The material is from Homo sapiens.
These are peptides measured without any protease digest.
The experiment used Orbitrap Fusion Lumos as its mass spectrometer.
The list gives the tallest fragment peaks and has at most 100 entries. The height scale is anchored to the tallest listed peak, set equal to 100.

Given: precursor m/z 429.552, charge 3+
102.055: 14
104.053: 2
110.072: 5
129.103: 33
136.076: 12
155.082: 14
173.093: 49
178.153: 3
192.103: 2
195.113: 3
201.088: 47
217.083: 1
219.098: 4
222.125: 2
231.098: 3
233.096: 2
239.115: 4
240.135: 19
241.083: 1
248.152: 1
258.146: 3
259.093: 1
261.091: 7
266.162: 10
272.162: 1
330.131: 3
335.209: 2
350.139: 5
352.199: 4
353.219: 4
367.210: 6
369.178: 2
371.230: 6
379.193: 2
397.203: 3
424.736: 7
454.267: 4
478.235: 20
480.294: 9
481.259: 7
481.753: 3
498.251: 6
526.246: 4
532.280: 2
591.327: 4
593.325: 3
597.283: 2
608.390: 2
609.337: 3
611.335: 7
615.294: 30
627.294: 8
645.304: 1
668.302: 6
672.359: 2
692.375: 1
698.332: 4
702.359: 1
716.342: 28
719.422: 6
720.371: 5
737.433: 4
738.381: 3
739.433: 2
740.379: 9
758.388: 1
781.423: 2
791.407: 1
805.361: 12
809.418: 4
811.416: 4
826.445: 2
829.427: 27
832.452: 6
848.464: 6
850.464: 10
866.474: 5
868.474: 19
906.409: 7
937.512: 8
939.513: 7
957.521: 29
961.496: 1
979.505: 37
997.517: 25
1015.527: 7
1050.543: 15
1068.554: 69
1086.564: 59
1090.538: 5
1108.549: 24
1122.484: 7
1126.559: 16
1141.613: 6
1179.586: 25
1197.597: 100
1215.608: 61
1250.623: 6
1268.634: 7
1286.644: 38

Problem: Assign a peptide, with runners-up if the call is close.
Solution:
  AEEKLTHKMEA, 99%

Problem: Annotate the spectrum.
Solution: b10 at 1197.597 | b9 at 1068.554 | y10 at 1215.608 | y9 at 1086.564 | a2 at 173.093 | b2 at 201.088 | precursor at 1286.644 | y5 at 615.294 | y8 at 957.521 | y6 at 716.342 | y7 at 829.427 | b10-H2O at 1179.586 | y4 at 478.235 | int EK-H2O at 240.135 | b9-H2O at 1050.543 | E immonium at 102.055 | int HK at 266.162 | int KLTH at 480.294 | b8 at 937.512 | y8-H2O at 939.513 | int ME at 261.091 | int THKM at 498.251 | int EKL at 371.230 | int THK at 367.210 | y3 at 350.139 | H immonium at 110.072 | int TH at 239.115 | y2 at 219.098 | b7 at 809.418 | y7-H2O at 811.416 | int EKL-H2O at 353.219 | int HKME at 526.246 | y6-H2O at 698.332 | int LTH at 352.199 | int EK at 258.146 | int EE-CO at 231.098 | int HKM at 397.203 | b3 at 330.131 | M immonium at 104.053 | int ME-CO at 233.096 | b6 at 672.359 | y5-H2O at 597.283 | a7 at 781.423 | int EE at 259.093 | b7-H2O at 791.407 | int EE-H2O at 241.083
Further peaks fit a co-eluting peptide: YTDTHDNTRY/3 at m/z 429.19, with y5 at 668.302 | y6 at 805.361 | y7 at 906.409 | y9 at 1122.484